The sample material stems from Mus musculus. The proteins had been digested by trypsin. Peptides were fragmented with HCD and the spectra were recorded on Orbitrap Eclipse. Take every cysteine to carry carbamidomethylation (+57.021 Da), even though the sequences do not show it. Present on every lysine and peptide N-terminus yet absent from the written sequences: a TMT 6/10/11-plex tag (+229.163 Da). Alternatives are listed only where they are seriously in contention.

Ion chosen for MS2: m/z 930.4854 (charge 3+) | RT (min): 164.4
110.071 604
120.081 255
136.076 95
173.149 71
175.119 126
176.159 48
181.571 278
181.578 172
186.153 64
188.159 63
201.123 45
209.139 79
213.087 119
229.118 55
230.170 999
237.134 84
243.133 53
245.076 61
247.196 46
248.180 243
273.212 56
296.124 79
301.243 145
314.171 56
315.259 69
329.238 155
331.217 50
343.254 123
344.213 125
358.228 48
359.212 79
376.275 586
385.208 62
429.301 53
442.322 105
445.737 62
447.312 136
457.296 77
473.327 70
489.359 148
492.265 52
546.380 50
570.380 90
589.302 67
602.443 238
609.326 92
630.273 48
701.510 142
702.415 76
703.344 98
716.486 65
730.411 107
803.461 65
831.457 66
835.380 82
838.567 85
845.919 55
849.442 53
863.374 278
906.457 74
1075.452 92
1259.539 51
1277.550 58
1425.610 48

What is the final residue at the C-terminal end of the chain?
Lysine [K].

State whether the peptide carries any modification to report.
Negative.

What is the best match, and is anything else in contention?
1. ETEGGCPDTTFIEDAVHVLLK (very strong, 99%)

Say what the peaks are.
  376.275 y_1
  489.359 y_2
  602.443 y_3
  701.510 y_4
  838.567 y_5
  359.212 b_1
  589.302 b_3
  703.344 b_5
  863.374 b_6
  1075.452 b_8
  1277.550 b_10
  1259.539 b_10-H2O
  331.217 a_1
  835.380 a_6
  110.071 imm. H
  120.081 imm. F
  230.170 whole tag

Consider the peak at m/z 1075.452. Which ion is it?
At m/z 1075.452 the ion is b_8, which denotes the first 8 residues (ETEGGCPD), charge 1+.

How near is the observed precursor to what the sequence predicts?
The m/z calculates to 930.4859, so the error is -0.5 ppm.

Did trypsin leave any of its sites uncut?
None were missed.